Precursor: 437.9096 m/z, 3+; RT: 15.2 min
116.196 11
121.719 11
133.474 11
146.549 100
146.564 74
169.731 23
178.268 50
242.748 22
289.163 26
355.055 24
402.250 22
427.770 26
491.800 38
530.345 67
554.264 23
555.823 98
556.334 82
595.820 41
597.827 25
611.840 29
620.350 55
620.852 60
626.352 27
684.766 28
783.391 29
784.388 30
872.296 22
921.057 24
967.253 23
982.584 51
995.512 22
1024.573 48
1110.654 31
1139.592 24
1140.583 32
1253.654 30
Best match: RDLKRPAQQEA - 99%
PTMs: none
Formula: C54H94N20O18
Theoretical neutral mass: 1310.7055 Da
Intensity explained: 45%
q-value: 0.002
Observed mass: 1310.707 Da
Order taken from the database: R5-A7
Assignments:
555.82 → c9++
530.35 → c4
620.85 → c10++ iso1
620.35 → c10++
982.58 → c8
1024.57 → z9
491.80 → c8++
1110.65 → c9
611.84 → b10++
783.39 → z7
289.16 → c2
427.77 → c7++
1139.59 → z10
402.25 → c3

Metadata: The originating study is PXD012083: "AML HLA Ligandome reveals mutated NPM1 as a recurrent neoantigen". This one is from Homo sapiens. Sample details: clinical group: acute myeloid leukemia; extract: HLA-bound peptides (immunoprecipitation). There was no protease digestion in this experiment. These are EThcD spectra.